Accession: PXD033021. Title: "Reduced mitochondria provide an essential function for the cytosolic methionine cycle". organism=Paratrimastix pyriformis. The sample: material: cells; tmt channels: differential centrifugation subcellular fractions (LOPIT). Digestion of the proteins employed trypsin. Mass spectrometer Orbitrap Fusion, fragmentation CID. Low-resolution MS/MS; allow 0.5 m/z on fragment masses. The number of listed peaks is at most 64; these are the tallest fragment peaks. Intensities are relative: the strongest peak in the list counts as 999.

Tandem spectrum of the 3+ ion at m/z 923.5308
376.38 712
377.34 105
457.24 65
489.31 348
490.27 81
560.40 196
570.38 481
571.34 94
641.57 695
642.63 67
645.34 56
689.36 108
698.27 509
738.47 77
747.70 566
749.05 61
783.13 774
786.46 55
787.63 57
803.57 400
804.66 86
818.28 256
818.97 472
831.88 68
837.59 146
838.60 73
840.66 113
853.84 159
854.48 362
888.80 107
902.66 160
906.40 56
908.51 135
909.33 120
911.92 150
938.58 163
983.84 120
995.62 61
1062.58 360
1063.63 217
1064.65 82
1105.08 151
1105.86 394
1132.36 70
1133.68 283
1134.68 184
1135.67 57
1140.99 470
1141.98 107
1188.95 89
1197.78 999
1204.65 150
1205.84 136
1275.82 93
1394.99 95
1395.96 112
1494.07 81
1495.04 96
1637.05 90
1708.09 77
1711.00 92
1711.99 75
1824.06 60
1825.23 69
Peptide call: [+229.1629]-NIIPAVASTNAIVAAAC[+57.0215]VNEALK[+229.1629]
Certainty: almost certain, 99%
Modifications: a TMT 6/10/11-plex tag on the N-terminus, carbamidomethylation on C17 and a TMT 6/10/11-plex tag on K23
Precursor error: +1.2 ppm
Intensity explained: 69%
Backbone bonds with an ion: 18 of 22
Observed mass: 2767.571 Da
Ion assignments:
- y1, 376.38
- y1+i, 377.34
- b2, 457.24
- y2, 489.31
- y2+i, 490.27
- y3, 560.40
- b3, 570.38
- b3+i, 571.34
- b11^2, 641.57
- y4, 689.36
- b12^2, 698.27
- b5, 738.47
- b13^2, 747.70
- b14^2, 783.13
- y5-17, 786.46
- y5, 803.57
- y5+i, 804.66
- b15^2, 818.97
- b6, 837.59
- b6+i, 838.60
- b16^2, 854.48
- y6, 902.66
- b7, 908.51
- b18^2, 983.84
- b8, 995.62
- y7, 1062.58
- y7+i, 1063.63
- b20^2, 1105.08
- y8, 1133.68
- y8+i, 1134.68
- b21^2, 1140.99
- y9, 1204.65
- y9+i, 1205.84
- y10, 1275.82